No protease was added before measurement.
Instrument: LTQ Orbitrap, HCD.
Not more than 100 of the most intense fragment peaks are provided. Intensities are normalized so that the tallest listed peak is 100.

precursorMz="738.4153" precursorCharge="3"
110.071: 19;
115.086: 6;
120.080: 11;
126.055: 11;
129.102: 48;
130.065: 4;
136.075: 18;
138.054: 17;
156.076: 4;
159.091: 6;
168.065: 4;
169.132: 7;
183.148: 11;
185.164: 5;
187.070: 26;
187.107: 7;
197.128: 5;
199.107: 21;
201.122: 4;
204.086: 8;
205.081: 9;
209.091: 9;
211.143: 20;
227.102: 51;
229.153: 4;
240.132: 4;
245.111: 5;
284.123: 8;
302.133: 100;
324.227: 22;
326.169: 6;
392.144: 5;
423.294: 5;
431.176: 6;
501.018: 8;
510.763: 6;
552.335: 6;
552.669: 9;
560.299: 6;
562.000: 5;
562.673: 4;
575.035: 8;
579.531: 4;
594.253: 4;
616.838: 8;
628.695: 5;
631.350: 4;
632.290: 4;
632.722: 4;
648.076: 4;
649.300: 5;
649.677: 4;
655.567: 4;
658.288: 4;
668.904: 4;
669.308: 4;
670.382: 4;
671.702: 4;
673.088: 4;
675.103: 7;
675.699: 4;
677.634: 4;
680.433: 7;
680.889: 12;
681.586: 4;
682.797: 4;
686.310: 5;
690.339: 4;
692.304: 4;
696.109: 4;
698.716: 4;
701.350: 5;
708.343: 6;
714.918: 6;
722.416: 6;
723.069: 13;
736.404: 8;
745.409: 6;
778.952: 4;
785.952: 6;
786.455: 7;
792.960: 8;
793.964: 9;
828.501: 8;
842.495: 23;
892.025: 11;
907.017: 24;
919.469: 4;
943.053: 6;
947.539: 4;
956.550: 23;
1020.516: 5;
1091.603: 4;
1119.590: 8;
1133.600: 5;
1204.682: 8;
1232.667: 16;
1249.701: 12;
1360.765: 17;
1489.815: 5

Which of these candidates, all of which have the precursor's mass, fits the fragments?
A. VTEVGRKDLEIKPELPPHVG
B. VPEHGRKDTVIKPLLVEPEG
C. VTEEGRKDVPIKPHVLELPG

B

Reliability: 99%
Ion assignments: [(205.081, "y2 +EG"), (302.133, "y3 +P"), (431.176, "y4 +E"), (197.128, "b2 +VP"), (326.169, "b3 +E"), (919.469, "b8"), (1020.516, "b9 +T"), (510.763, "b9++"), (1119.590, "b10 +V"), (560.299, "b10++"), (1232.667, "b11 +I"), (616.838, "b11++"), (1360.765, "b12 +K"), (680.889, "b12++"), (785.952, "b14++ +PL"), (842.495, "b15++ +L"), (892.025, "b16++ +V"), (956.550, "b17++ +E"), (187.070, "y2-H2O"), (284.123, "y3-H2O"), (947.539, "b17-H2O++"), (169.132, "a2"), (1204.682, "a11"), (324.227, "internal-PLL"), (423.294, "internal-PLLV"), (552.335, "internal-PLLVE"), (110.071, "immonium H"), (786.455, "b14++ isotope")]